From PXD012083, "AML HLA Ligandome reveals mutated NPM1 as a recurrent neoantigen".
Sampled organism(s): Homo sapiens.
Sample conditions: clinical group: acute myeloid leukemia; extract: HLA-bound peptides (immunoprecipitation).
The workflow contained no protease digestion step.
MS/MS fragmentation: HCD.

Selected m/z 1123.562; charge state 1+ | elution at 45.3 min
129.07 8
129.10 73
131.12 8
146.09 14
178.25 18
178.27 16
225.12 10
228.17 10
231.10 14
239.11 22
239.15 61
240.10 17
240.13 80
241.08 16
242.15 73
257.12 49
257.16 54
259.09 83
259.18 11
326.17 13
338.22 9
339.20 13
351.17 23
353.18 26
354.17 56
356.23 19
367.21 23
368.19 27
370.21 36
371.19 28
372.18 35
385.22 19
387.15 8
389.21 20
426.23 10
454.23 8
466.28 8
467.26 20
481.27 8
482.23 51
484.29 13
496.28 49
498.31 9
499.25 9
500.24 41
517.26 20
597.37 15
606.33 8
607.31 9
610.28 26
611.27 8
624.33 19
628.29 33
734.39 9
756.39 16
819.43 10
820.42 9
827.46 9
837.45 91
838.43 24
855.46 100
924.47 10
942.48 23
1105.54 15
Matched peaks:
m/z 496.28: y4
m/z 624.33: y5 +Q
m/z 259.09: b2 +EE
m/z 372.18: b3 +L
m/z 500.24: b4 +Q
m/z 628.29: b5 +Q
m/z 756.39: b6 +K
m/z 855.46: b7 +V
m/z 942.48: b8 +S
m/z 606.33: y5-H2O
m/z 607.31: y5-NH3
m/z 734.39: y6-H2O
m/z 482.23: b4-H2O
m/z 610.28: b5-H2O
m/z 611.27: b5-NH3
m/z 837.45: b7-H2O
m/z 838.43: b7-NH3
m/z 924.47: b8-H2O
m/z 231.10: a2
m/z 827.46: a7
m/z 1105.54: p-H2O
m/z 353.18: int(ELQ-H2O)
m/z 356.23: int(QKV)
m/z 370.21: int(LQQ)
m/z 371.19: int(ELQ)
m/z 385.22: int(QQK)
m/z 484.29: int(QQKV)
m/z 498.31: int(LQQK)
m/z 499.25: int(ELQQ)
Interpretation: EELQQKVSY (very strong)
Mods: none
Chemical formula: C49H78N12O18
Calculated mass: 1122.5557 Da
Matched intensity: 50%
Bonds covered: 7 of 8
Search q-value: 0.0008
Organism: Homo sapiens
Neutral mass: 1122.555 Da
Order not shown by the fragments: none